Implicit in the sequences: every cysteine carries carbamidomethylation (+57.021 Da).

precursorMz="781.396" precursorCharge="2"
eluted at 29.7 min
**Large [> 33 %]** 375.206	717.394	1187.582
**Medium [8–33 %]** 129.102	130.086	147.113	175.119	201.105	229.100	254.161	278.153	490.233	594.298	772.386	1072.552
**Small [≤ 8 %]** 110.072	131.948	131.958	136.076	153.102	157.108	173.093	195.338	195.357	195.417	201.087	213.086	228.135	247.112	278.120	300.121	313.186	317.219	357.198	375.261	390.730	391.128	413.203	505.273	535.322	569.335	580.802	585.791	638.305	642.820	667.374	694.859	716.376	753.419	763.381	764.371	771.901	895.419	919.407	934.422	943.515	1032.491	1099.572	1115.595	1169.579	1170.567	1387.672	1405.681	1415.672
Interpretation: RPHLYLYEDPMK (0.99)
Modifications: none
Molecular formula: C72H108N18O19S
Matched intensity: 74%
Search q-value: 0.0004
Source protein: Uncharacterized protein (PSYICH_LOCUS8518, A0A9P0GG61)
Organism: Psylliodes chrysocephalus
Stretches of unproven order: H3-Y5
Marked peaks: imm(H) 110.072, y1-18 129.102, y1-17 130.086, imm(Y) 136.076, y1 147.113, internal PM-28 201.105, internal DP 213.086, internal PM 229.100, b2 254.161, y2 278.153, y3-18 357.198, y3 375.206, b6(2+) 390.730, y4 490.233, b9(2+) 594.298, b10(2+) 642.820, b5 667.374, precursor-18(2+) 772.386, y7 895.419, b7 943.515, b8 1072.552, b9-18 1169.579, b9-17 1170.567, b9 1187.582, y11-18 1387.672, y11 1405.681, b11 1415.672

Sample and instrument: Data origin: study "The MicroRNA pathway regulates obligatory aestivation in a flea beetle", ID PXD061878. Species of origin: Psylliodes chrysocephalus. Digested with trypsin. Fragmentation was carried out by HCD, with Q Exactive as the instrument.